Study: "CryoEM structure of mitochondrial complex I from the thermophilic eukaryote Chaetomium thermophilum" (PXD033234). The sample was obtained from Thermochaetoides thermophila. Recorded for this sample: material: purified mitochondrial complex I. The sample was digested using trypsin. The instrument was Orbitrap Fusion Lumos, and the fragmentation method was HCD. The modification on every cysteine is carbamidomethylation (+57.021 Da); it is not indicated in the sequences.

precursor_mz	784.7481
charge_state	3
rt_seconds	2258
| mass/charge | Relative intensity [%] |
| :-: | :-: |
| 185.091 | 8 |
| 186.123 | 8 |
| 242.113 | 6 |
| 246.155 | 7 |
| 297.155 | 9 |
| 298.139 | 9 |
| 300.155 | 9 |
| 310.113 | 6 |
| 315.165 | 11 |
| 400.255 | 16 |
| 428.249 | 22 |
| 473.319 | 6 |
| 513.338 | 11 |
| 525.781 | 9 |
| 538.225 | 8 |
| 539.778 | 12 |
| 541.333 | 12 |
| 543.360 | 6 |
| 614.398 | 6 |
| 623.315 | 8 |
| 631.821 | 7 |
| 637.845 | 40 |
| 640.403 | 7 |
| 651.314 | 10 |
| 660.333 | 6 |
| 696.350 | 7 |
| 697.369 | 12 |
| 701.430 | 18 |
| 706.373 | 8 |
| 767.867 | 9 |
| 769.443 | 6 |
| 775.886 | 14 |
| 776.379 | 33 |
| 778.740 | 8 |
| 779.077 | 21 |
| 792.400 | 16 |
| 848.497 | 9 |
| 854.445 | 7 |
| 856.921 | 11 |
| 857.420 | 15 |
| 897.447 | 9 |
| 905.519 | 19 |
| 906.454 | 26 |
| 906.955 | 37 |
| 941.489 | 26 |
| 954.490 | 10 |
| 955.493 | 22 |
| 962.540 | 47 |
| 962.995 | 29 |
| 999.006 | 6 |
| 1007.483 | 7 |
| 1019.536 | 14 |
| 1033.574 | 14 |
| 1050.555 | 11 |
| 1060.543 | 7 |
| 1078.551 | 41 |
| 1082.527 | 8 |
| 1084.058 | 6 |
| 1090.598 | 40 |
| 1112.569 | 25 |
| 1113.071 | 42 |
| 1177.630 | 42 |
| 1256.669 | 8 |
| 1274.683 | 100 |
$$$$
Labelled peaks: 1274.683: y14 | 962.540: y10 | 1113.071: y23 2+ 13C | 1177.630: y13 | 1078.551: b10 | 1090.598: y12 | 637.845: y14 2+ | 906.955: y19 2+ 13C | 962.995: y20 2+ | 906.454: y19 2+ | 941.489: b9 | 1112.569: y23 2+ | 428.249: b4 | 779.077: precursor-NH3 3+ | 905.519: y9 | 701.430: y7 | 792.400: y17 2+ | 400.255: a4 | 857.420: y18 2+ 13C | 1019.536: y21 2+ | 1033.574: y11 | 541.333: b5 | 697.369: y15-H2O 2+ | 539.778: b10 2+ | 315.165: b3 | 513.338: a5 | 856.921: y18 2+ | 1050.555: a10 | 954.490: y20-NH3 2+ | 300.155: int(GEI) | 297.155: b3-H2O | 848.497: y8 | 897.447: y19-H2O 2+ | 298.139: b3-NH3 | 186.123: b2 | 706.373: y15 2+ | 185.091: int(PS) | 778.740: precursor-H2O 3+ | 1256.669: y14-H2O | 631.821: b12 2+ | 640.403: b6 | 1060.543: b10-H2O | 246.155: y2 | 310.113: int(GDH) | 1084.058: y22 2+ | 769.443: b7 | 242.113: int(PSG) | 614.398: y6 | 543.360: y5 | 660.333: b13 2+
Leading candidate: KGEIIVEGDHPSGAGGFSAALLAR (99%)
Elemental formula: C103H166N30O33; Monoisotopic mass: 2351.2234 Da; Precursor error: -0.4 ppm; Backbone bonds with an ion: 19 of 23; Protein match: Dynamin-like GTPase MGM1, mitochondrial (MGM1, G0SGC7); Residues: 763-786; Neutral mass: 2351.222 Da